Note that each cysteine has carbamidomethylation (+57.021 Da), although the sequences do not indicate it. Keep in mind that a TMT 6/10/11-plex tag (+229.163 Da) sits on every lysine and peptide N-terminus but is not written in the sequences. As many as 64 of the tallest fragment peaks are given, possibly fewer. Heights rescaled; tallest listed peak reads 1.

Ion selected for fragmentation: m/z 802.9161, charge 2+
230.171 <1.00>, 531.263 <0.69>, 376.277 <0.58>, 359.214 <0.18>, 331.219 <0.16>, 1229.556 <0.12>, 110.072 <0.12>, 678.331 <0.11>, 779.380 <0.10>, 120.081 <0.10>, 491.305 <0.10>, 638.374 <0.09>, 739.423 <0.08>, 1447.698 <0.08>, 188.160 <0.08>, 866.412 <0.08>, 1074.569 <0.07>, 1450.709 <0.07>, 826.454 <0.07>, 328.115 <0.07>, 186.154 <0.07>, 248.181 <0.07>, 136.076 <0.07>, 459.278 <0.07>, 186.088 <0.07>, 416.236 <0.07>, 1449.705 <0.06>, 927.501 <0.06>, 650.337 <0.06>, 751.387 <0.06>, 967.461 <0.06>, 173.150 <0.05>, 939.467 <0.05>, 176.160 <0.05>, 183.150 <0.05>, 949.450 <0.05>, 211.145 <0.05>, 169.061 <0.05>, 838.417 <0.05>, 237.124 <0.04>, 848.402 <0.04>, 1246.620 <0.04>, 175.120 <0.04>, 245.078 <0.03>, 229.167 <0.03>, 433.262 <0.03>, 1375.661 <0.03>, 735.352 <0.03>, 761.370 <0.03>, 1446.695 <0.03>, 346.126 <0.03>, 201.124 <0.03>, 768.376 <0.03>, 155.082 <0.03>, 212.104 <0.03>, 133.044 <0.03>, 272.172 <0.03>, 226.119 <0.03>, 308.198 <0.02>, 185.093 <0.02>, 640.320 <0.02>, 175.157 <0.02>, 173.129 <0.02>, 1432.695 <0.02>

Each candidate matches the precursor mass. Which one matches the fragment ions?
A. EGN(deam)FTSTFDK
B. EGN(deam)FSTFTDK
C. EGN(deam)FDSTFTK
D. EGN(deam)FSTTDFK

A, peptide EGN(deam)FTSTFDK. b and y ions with a match: 16 for A, 12 for B, 9 for C and 13 for D.

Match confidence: very strong, 99%
Marked peaks: 376.277 -> y1, 491.305 -> y2, 638.374 -> y3, 739.423 -> y4, 826.454 -> y5, 927.501 -> y6, 1074.569 -> y7, 1246.620 -> y9, 359.214 -> b1, 416.236 -> b2, 531.263 -> b3, 678.331 -> b4, 779.380 -> b5, 866.412 -> b6, 967.461 -> b7, 1229.556 -> b9, 761.370 -> b5-H2O, 848.402 -> b6-H2O, 949.450 -> b7-H2O, 331.219 -> a1, 650.337 -> a4, 751.387 -> a5, 838.417 -> a6, 939.467 -> a7, 120.081 -> F immonium, 230.171 -> tag ion